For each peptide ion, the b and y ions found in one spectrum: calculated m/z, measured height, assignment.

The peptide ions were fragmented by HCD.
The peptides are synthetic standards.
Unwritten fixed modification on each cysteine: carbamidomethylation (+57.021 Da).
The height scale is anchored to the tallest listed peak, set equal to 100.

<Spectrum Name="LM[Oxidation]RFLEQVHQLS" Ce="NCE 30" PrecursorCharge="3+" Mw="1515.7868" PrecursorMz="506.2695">
<peaks>
<pt m_z="106.050" i="45" assignment="y1"/>
<pt m_z="110.071" i="46" assignment="Imm-H"/>
<pt m_z="209.118" i="3" assignment="b3++"/>
<pt m_z="219.134" i="15" assignment="y2"/>
<pt m_z="261.127" i="6" assignment="b2"/>
<pt m_z="282.652" i="16" assignment="b4++"/>
<pt m_z="339.194" i="19" assignment="b5++"/>
<pt m_z="347.193" i="13" assignment="y3"/>
<pt m_z="403.715" i="15" assignment="b6++"/>
<pt m_z="417.228" i="7" assignment="b3"/>
<pt m_z="467.744" i="16" assignment="b7++"/>
<pt m_z="484.251" i="27" assignment="y4"/>
<pt m_z="564.296" i="32" assignment="b4"/>
<pt m_z="583.320" i="18" assignment="y5"/>
<pt m_z="585.808" i="77" assignment="b9++"/>
<pt m_z="628.841" i="10" assignment="y10++"/>
<pt m_z="649.837" i="100" assignment="b10++"/>
<pt m_z="677.380" i="26" assignment="b5"/>
<pt m_z="702.359" i="29" assignment="y11++"/>
<pt m_z="706.379" i="15" assignment="b11++"/>
<pt m_z="711.378" i="18" assignment="y6"/>
<pt m_z="806.423" i="20" assignment="b6"/>
<pt m_z="840.421" i="15" assignment="y7"/>
<pt m_z="934.482" i="8" assignment="b7"/>
<pt m_z="1033.550" i="24" assignment="b8"/>
<pt m_z="1170.609" i="4" assignment="b9"/>
</peaks>
</Spectrum>

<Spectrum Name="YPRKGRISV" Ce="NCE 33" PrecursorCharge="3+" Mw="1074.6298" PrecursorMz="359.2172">
<peaks>
<pt m_z="118.086" i="2" assignment="y1"/>
<pt m_z="205.118" i="4" assignment="y2"/>
<pt m_z="379.725" i="2" assignment="b6++"/>
<pt m_z="408.264" i="7" assignment="y7++"/>
<pt m_z="436.267" i="1" assignment="b7++"/>
<pt m_z="456.791" i="100" assignment="y8++"/>
<pt m_z="474.303" i="1" assignment="y4"/>
<pt m_z="531.325" i="5" assignment="y5"/>
<pt m_z="659.420" i="10" assignment="y6"/>
</peaks>
</Spectrum>

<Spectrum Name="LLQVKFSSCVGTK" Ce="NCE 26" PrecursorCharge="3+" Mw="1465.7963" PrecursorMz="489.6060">
<peaks>
<pt m_z="147.113" i="7" assignment="y1"/>
<pt m_z="227.175" i="22" assignment="b2"/>
<pt m_z="248.160" i="1" assignment="y2"/>
<pt m_z="305.182" i="6" assignment="y3"/>
<pt m_z="355.234" i="7" assignment="b3"/>
<pt m_z="369.676" i="2" assignment="y7++"/>
<pt m_z="404.250" i="2" assignment="y4"/>
<pt m_z="507.258" i="11" assignment="y9++"/>
<pt m_z="556.792" i="26" assignment="y10++"/>
<pt m_z="564.281" i="1" assignment="y5"/>
<pt m_z="620.821" i="100" assignment="y11++"/>
<pt m_z="651.313" i="6" assignment="y6"/>
<pt m_z="677.363" i="60" assignment="y12++"/>
<pt m_z="738.345" i="10" assignment="y7"/>
<pt m_z="885.413" i="18" assignment="y8"/>
<pt m_z="1013.508" i="9" assignment="y9"/>
<pt m_z="1112.577" i="2" assignment="y10"/>
</peaks>
</Spectrum>

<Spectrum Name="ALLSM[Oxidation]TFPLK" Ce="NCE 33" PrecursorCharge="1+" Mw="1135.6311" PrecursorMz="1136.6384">
<peaks>
<pt m_z="147.113" i="15" assignment="y1"/>
<pt m_z="185.128" i="7" assignment="b2"/>
<pt m_z="260.197" i="16" assignment="y2"/>
<pt m_z="298.213" i="9" assignment="b3"/>
<pt m_z="357.250" i="100" assignment="y3"/>
<pt m_z="385.245" i="12" assignment="b4"/>
<pt m_z="504.318" i="42" assignment="y4"/>
<pt m_z="605.366" i="12" assignment="y5"/>
<pt m_z="633.328" i="8" assignment="b6"/>
</peaks>
</Spectrum>

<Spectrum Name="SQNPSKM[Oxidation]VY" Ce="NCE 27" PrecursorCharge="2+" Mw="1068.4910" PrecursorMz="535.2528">
<peaks>
<pt m_z="182.081" i="99" assignment="y1"/>
<pt m_z="216.098" i="89" assignment="b2"/>
<pt m_z="281.150" i="13" assignment="y2"/>
<pt m_z="330.141" i="24" assignment="b3"/>
<pt m_z="428.185" i="12" assignment="y3"/>
<pt m_z="444.716" i="35" assignment="b8++"/>
<pt m_z="642.321" i="18" assignment="b6"/>
<pt m_z="740.365" i="100" assignment="y6"/>
<pt m_z="789.356" i="33" assignment="b7"/>
<pt m_z="854.408" i="74" assignment="y7"/>
<pt m_z="888.424" i="36" assignment="b8"/>
</peaks>
</Spectrum>